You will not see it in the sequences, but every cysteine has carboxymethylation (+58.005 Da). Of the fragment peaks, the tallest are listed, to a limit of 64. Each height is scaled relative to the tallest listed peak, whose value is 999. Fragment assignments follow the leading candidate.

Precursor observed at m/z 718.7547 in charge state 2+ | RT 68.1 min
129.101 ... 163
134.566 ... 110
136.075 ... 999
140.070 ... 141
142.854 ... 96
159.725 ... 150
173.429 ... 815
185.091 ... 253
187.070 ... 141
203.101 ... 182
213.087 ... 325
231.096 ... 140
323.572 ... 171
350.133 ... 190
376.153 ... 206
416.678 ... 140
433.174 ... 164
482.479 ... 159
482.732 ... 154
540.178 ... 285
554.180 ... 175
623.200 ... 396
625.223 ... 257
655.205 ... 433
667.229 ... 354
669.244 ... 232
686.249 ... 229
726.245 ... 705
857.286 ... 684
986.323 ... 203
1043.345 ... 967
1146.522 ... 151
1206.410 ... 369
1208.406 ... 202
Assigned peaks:
ion	m/z
y4	540.18
y5	655.21
y6	726.25
y7	857.29
y8	986.32
y9	1043.35
y10	1206.41
b2	231.10
y1-H2O	129.10
b2-H2O	213.09
b3-H2O	376.15
b4-H2O	433.17
a2	203.10
internal GE	187.07
internal YGE	350.13
Imm-Y	136.08
Proposed peptide: ETYGEMADCCAK, confident, 99%
Mods: only the fixed ones | Formula: C56H85N13O25S3 | Monoisotopic mass: 1435.4942 Da | Precursor error: +0.5 ppm | Intensity explained: 60% | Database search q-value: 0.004 | Taxon: Homo sapiens

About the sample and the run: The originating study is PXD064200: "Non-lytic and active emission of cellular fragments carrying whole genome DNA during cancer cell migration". This sample is of Mus musculus origin. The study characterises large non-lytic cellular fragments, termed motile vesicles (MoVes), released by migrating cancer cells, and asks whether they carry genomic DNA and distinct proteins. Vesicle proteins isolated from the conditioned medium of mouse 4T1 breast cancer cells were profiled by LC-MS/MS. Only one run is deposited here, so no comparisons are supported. Proteins were digested with trypsin. Data acquired on Orbitrap Fusion.